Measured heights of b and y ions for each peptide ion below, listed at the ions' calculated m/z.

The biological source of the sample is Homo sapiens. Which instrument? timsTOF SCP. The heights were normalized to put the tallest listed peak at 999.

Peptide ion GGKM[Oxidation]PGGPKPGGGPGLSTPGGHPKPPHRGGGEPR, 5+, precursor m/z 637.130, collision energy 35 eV
272.172 467 [y2]
530.276 827 [y10++]
572.279 999 [y6]
594.323 778 [y11++]
642.850 606 [y12++]
768.401 540 [y15++]
775.393 934 [b18++]
816.927 860 [y16++]
910.967 720 [y18++]

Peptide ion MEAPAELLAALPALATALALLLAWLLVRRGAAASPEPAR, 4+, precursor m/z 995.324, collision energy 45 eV
332.127 660 [b3]
343.209 999 [y3]
629.260 322 [b6]
742.344 524 [b7]
855.428 878 [b8]

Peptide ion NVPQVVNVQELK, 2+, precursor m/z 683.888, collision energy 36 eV
311.171 447 [b3]
389.239 474 [y3]
439.230 212 [b4]
517.298 329 [y4]
538.298 368 [b5]
616.366 435 [y5]
637.367 631 [b6]
730.409 636 [y6]
829.478 999 [y7]
928.546 921 [y8]
978.537 112 [b9]
1056.605 580 [y9]
1153.658 458 [y10]

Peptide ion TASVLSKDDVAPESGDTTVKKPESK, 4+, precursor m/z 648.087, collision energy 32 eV
234.145 58 [y2]
260.124 102 [b3]
359.193 222 [b4]
363.187 110 [y3]
458.777 172 [y8++]
459.232 205 [b9++]
460.240 256 [y4]
472.277 107 [b5]
508.767 102 [b10++]
509.301 232 [y9++]
544.285 126 [b11++]
559.309 62 [b6]
566.814 50 [y10++]
588.335 157 [y5]
595.325 151 [y11++]
638.841 510 [y12++]
687.404 83 [b7]
703.362 308 [y13++]
716.430 234 [y6]
729.360 132 [b15++]
751.888 999 [y14++]
787.407 439 [y15++]
802.430 10 [b8]
815.499 58 [y7]
836.941 108 [y16++]
894.455 96 [y17++]
916.546 122 [y8]
917.457 242 [b9]
937.455 21 [b19++]
951.968 137 [y18++]
1016.016 56 [y19++]
1016.526 99 [b10]
1017.594 113 [y9]
1059.532 76 [y20++]
1087.563 65 [b11]
1116.074 81 [y21++]
1189.642 76 [y11]
1276.674 55 [y12]
1405.717 65 [y13]

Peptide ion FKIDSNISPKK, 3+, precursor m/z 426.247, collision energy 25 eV
275.208 324 [y2]
353.182 856 [b6++]
372.261 982 [y3]
389.255 351 [b3]
444.743 571 [y8++]
453.240 829 [b8++]
459.293 999 [y4]
501.285 461 [y9++]
565.332 104 [y10++]
572.377 428 [y5]
591.314 478 [b5]
686.420 648 [y6]
705.357 357 [b6]
773.452 307 [y7]
818.441 461 [b7]
888.479 280 [y8]

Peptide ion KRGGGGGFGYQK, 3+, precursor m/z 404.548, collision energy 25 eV
275.171 552 [y2]
285.659 591 [b7++]
321.666 211 [y5++]
342.225 255 [b3]
359.193 557 [b8++]
387.704 514 [b9++]
438.235 413 [y3]
456.268 476 [b5]
469.236 528 [b10++]
495.256 999 [y4]
513.289 466 [b6]
542.270 543 [y11++]
570.311 648 [b7]
642.325 697 [y5]
699.346 264 [y6]
717.379 428 [b8]
756.367 418 [y7]
774.401 476 [b9]
937.464 399 [b10]

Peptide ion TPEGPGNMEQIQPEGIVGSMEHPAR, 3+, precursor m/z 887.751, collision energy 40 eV
328.150 477 [b3]
343.209 969 [y3]
385.172 67 [b4]
442.706 768 [y8++]
480.268 462 [y4]
492.240 678 [y9++]
548.782 238 [y10++]
577.293 820 [y11++]
609.310 701 [y5]
653.289 686 [b7]
690.340 835 [y13++]
740.351 663 [y6]
754.370 649 [y14++]
784.329 402 [b8]
810.912 999 [y15++]
827.383 626 [y7]
874.941 589 [y16++]
884.404 529 [y8]
913.372 440 [b9]
939.462 462 [y17++]
983.473 335 [y9]
1041.431 574 [b10]
1153.578 67 [y11]
1154.515 529 [b11]
1282.573 470 [b12]
1282.621 82 [y12]
1379.674 768 [y13]

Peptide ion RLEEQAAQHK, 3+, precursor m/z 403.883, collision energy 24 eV
284.172 597 [y2]
399.235 999 [b3]
412.230 444 [y3]
483.267 631 [y4]
528.278 909 [b4]
554.305 458 [y5]
656.336 603 [b5]
727.373 354 [b6]

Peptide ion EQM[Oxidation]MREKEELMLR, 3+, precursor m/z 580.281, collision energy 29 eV
258.108 999 [b2]
405.144 557 [b3]
419.243 793 [y3]
475.215 984 [b7++]
524.279 610 [y8++]
532.328 465 [y4]
536.184 503 [b4]
602.329 823 [y9++]
661.370 374 [y5]
741.367 823 [y11++]
790.413 328 [y6]
805.397 656 [y12++]
918.508 381 [y7]
949.423 915 [b7]

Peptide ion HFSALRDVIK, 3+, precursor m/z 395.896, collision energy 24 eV
285.135 224 [b2]
372.167 328 [b3]
372.242 490 [y6++]
414.212 999 [b7++]
443.204 227 [b4]
451.277 288 [y8++]
463.746 279 [b8++]
474.292 310 [y4]
520.288 208 [b9++]
524.811 371 [y9++]
556.288 190 [b5]
630.393 181 [y5]
814.515 169 [y7]
827.416 159 [b7]
901.547 447 [y8]
926.484 248 [b8]

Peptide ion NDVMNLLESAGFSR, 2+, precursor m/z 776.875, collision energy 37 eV
230.077 734 [b2]
329.146 583 [b3]
409.219 557 [y3]
460.186 999 [b4]
466.241 663 [y4]
537.278 981 [y5]
574.229 769 [b5]
624.310 424 [y6]
687.313 849 [b6]
753.353 212 [y7]
800.397 822 [b7]
866.437 796 [y8]
979.521 416 [y9]
1093.564 610 [y10]

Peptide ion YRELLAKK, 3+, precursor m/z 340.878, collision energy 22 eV
275.208 831 [y2]
346.245 183 [y3]
449.214 579 [b3]
459.329 526 [y4]
562.298 999 [b4]
675.382 290 [b5]
746.420 801 [b6]

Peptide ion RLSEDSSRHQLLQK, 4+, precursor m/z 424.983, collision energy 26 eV
270.192 808 [b2]
357.224 709 [b3]
388.255 656 [y3]
461.783 717 [y7++]
466.233 999 [b8++]
486.267 884 [b4]
501.340 480 [y4]
505.299 694 [y8++]
534.763 694 [b9++]
548.815 656 [y9++]
598.792 770 [b10++]
601.294 755 [b5]
606.328 625 [y10++]
629.398 961 [y5]
655.334 686 [b11++]
711.876 770 [b12++]
714.365 701 [y12++]
775.358 297 [b7]
931.459 579 [b8]

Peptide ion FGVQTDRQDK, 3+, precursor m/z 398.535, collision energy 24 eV
262.140 158 [y2]
331.167 315 [y5++]
381.691 224 [y6++]
390.198 123 [y3]
402.704 260 [b7++]
445.720 211 [y7++]
495.254 215 [y8++]
523.765 999 [y9++]
524.246 211 [b9++]
546.299 266 [y4]
661.326 266 [y5]
762.374 180 [y6]
890.433 134 [y7]
989.501 163 [y8]